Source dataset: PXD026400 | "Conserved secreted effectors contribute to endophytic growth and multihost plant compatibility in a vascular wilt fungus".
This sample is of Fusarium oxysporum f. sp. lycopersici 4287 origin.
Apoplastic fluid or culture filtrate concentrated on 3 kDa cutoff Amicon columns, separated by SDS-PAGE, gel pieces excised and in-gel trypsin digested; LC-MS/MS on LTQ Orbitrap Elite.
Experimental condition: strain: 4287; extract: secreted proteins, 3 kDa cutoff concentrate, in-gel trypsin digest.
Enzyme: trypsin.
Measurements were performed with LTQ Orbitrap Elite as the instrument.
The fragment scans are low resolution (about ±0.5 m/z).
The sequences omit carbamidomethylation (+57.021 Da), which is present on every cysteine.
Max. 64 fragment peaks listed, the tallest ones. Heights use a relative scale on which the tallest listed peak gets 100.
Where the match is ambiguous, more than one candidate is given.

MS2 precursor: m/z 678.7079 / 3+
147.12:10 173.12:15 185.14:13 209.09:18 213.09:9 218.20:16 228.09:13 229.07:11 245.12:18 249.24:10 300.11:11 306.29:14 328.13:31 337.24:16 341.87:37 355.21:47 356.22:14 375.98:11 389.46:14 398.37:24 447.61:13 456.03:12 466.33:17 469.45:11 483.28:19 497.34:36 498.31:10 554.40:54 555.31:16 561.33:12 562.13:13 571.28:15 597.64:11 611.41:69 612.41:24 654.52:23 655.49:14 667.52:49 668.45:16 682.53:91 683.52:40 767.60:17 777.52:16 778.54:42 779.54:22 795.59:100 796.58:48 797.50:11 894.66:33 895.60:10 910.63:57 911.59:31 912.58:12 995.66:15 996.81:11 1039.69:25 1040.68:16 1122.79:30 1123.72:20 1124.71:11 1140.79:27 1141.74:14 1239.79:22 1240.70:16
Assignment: RQLVNALDETVQLAQHAK (prob. 99%)
Mods: none; Chemical formula: C87H148N28O28; Error: +0.0 ppm; Explained intensity: 64%; Source protein: Putative peptidase domain-containing protein (FOXG_11712, A0A0J9WR72); Protein positions: 91-108; Organism: Fusarium oxysporum; Residues the ladder does not order: R1-V4, L7-D8, V11-Q12
Matched peaks:
147.12: y1
218.20: y2
249.24: b4^2
306.29: b5^2
341.87: b6^2
355.21: y3
356.22: y3 13C
375.98: y10^3
456.03: b8^2
466.33: y4-NH3
483.28: y4
497.34: b4
554.40: y5
555.31: y5 13C
654.52: a6
667.52: y6
668.45: y6 13C
682.53: b6
683.52: b6 13C
767.60: a7 or b14-H2O^2
777.52: y7-H2O or b7-H2O
778.54: b7-NH3 or y7-NH3
795.59: y7 or b7
894.66: y8
895.60: y8 13C
910.63: b8
911.59: b8 13C
995.66: y9
996.81: y9 13C
1039.69: b9
1040.68: b9 13C
1140.79: b10
1141.74: b10 13C
1239.79: y11 or b11